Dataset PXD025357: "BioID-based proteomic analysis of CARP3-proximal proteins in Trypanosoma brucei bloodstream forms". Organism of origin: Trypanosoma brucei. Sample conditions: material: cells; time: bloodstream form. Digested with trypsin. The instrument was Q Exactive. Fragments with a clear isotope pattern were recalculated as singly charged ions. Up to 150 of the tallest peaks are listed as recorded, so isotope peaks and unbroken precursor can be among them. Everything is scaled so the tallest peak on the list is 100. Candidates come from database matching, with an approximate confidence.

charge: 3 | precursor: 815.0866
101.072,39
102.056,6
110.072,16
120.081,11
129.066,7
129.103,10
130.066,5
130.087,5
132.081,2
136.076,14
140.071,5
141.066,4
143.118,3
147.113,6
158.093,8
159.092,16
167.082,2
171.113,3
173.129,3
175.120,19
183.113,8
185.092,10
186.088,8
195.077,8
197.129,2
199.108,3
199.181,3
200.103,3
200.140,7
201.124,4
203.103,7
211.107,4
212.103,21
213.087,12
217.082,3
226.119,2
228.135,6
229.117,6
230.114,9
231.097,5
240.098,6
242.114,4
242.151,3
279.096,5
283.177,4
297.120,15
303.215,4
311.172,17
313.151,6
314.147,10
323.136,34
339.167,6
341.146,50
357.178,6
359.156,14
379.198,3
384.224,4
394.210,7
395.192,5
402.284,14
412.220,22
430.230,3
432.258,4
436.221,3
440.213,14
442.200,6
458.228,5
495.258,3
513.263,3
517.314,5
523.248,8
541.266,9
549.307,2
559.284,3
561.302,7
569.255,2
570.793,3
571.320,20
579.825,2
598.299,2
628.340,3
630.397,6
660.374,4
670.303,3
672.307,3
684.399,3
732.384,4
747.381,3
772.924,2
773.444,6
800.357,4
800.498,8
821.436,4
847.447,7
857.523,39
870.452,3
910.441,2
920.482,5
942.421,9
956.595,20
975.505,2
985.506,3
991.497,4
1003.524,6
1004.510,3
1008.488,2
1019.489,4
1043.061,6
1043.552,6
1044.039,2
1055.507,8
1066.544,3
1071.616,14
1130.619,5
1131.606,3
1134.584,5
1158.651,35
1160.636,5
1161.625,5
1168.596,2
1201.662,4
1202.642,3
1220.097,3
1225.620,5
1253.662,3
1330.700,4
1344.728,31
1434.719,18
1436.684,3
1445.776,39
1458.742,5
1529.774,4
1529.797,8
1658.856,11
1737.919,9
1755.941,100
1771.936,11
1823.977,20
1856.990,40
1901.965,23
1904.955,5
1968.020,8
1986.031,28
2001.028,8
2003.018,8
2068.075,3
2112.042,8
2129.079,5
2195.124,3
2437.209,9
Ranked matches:
- ETQVETPNVTWSDVGGLLDVKR, probability 99%
Formula: C106H171N29O37 | Precursor error: -0.4 ppm | Explained intensity: 58% | Bond coverage: 18 of 21 | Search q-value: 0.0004 | From protein: Valosin-containing protein homolog (Tb10.70.1190, Q38B27) | Position in protein: 455-476 | Taxon: Trypanosoma brucei
Annotation: 101.072 = immonium Q; 102.056 = a1; 143.118 = internal-GL-28; 158.093 = y1-17; 159.092 = immonium W; 171.113 = internal-GL; 173.129 = internal-VT-28; 175.120 = y1; 183.113 = internal-VT-18; 199.108 = internal-TP; 200.140 = internal-QV-28; 201.124 = internal-VT; 203.103 = a2; 211.107 = internal-VE-18; 212.103 = internal-PN; 213.087 = b2-18; 228.135 = internal-QV; 229.117 = internal-VE; 230.114 = internal-TQ; 231.097 = b2; 303.215 = y2; 311.172 = internal-PNV; 313.151 = internal-TPN; 339.167 = internal-QVE-18; 341.146 = b3-18; 357.178 = internal-QVE; 359.156 = b3; 402.284 = y3; 412.220 = internal-TPNV; 430.230 = a4; 440.213 = b4-18; 458.228 = b4; 517.314 = y4; 569.255 = b5-18; 571.320 = y11-17^2; 579.825 = y11^2; 598.299 = internal-PNVTW; 630.397 = y5; 670.303 = b6-18; 772.924 = y14^2; 800.498 = y7; 821.436 = y15-17^2; 857.523 = y8; 920.482 = y17-17^2; 956.595 = y9; 1043.061 = y19^2; 1071.616 = y10; 1158.651 = y11; 1344.728 = y12; 1445.776 = y13; 1737.919 = y16-18; 1755.941 = y16; 1856.990 = y17; 1968.020 = y18-18; 1986.031 = y18; 2068.075 = y19-17; 2195.124 = y20-18